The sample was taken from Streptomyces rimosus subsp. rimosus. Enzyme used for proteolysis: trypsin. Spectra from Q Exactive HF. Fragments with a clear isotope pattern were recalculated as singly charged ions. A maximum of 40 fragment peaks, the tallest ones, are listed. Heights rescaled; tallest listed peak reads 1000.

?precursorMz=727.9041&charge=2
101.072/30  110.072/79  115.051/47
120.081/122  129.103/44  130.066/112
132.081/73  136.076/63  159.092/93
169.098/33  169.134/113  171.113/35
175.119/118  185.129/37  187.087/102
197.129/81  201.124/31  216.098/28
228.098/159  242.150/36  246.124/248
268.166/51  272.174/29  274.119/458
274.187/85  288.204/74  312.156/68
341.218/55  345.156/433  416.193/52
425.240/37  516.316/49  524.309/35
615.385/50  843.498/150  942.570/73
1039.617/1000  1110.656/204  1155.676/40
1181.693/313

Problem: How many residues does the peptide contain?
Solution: Peptide length = 13 residues.

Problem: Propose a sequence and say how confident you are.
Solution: SWAAPVDLVLEVR
Certainty: 99%

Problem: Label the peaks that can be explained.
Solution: 159.09 (immonium W), 169.10 (AP internal), 169.13 (PV-CO internal), 175.12 (y1), 197.13 (PV internal), 246.12 (a2), 268.17 (APV internal), 274.12 (b2), 274.19 (y2), 312.16 (PVD internal), 345.16 (b3), 416.19 (b4), 425.24 (PVDL internal), 516.32 (y4), 524.31 (PVDLV internal), 615.39 (y5), 843.50 (y7), 942.57 (y8), 1039.62 (y9), 1110.66 (y10), 1181.69 (y11)

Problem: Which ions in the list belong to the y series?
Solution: y1, y2, y4, y5, y7, y8, y9, y10 and y11.

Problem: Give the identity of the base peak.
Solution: m/z 1039.617 is due to y9, that is, the last 9 residues (PVDLVLEVR), charge 1+.

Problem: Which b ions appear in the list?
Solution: b2, b3 and b4.